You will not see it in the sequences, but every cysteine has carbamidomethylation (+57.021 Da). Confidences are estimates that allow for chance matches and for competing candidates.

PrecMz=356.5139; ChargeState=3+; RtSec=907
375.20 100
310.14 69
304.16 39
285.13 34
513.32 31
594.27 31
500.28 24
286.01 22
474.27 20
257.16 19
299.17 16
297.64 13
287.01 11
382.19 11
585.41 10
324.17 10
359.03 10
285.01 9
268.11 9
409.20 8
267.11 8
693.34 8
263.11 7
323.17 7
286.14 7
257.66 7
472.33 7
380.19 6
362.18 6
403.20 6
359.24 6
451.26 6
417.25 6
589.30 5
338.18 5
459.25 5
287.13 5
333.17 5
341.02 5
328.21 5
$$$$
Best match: FHPPDVAER
How sure: 0.99
Alternatives: -
Modifications: none | Chemical formula: C48H70N14O14 | Precursor mass error: +0.3 ppm | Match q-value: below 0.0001 | Observed mass: 1066.520 Da | Order not fixed by the main ion series: F1-H2, E8-R9
Identified fragments: b2 = 285.13 | y5-H2O++ = 286.14 | y2-NH3 = 287.13 | b5++ = 297.64 | y2 = 304.16 | int. PPD = 310.14 | y3 = 375.20 | b3 = 382.19 | y4 = 474.27 | y5 = 589.30 | b5 = 594.27 | b6 = 693.34

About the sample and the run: The sample was prepared from Myxococcus xanthus DK 1622. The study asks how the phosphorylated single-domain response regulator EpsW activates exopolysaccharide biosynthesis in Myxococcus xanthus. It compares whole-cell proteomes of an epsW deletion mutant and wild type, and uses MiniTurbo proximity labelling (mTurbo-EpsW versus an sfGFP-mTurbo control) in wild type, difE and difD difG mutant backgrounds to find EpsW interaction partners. Experimental condition: strain: DK1622 background; material: cells. Proteins were subjected to digestion with trypsin. Instrument used: Orbitrap Exploris 480. Fragmentation used: HCD.